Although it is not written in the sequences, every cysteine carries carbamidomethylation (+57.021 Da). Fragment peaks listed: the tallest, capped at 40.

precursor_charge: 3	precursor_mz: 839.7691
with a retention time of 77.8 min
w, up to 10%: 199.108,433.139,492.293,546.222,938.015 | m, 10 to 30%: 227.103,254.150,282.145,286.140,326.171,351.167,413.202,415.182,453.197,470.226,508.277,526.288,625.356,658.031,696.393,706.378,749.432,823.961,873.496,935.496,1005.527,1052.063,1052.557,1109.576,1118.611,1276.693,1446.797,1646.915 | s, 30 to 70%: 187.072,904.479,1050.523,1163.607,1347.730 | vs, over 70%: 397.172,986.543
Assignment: EGLDMPEVSLVAILDADKEGFLR - 99%
Modified residues: none; Molecular formula: C111H181N27O37S; Precursor error: +0.9 ppm; Explained intensity: 78%; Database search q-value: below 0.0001; Protein match: UvrABC system protein B (uvrB, Q7N6Q1); Neutral mass: 2516.285 Da
Fragment ions:
  986.543 y18++
  397.172 b4-H2O
  1347.730 y12
  1163.607 y10
  187.072 b2
  1050.523 y9
  1276.693 y11
  227.103 internal PE
  1446.797 y13
  326.171 internal PEV
  415.182 b4
  282.145 b3-H2O
  873.496 y16++
  935.496 y8
  823.961 y15++
  1052.557 y19++ 13C
  286.140 internal GLD
  749.432 y6
  526.288 internal PEVSL
  625.356 internal PEVSLV
  1052.063 y19++
  1646.915 y15
  1109.576 y20++
  413.202 internal PEVS
  199.108 internal PE-CO
  492.293 y4
  546.222 b5
  938.015 y17++

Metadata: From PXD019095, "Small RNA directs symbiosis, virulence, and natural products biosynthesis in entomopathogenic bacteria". organism=Photorhabdus laumondii. Proteins were digested with trypsin. The experiment used Q Exactive as its mass spectrometer.